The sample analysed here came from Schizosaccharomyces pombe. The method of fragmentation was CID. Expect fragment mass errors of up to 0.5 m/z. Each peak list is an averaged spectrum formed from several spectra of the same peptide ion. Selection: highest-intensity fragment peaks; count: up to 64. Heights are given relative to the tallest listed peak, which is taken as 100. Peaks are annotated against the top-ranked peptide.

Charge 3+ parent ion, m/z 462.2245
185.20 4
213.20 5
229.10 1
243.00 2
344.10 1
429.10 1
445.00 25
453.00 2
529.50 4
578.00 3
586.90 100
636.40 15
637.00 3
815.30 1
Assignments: 185.20 = a2; 213.20 = b2; 529.50 = y9^2; 578.00 = y10-H2O^2; 586.90 = y10^2; 636.40 = y11^2; 815.30 = y7
Match: IVDLETDADEHK (90%)
Modifications: none | Elemental formula: C58H93N15O24 | Protein's organism: Schizosaccharomyces pombe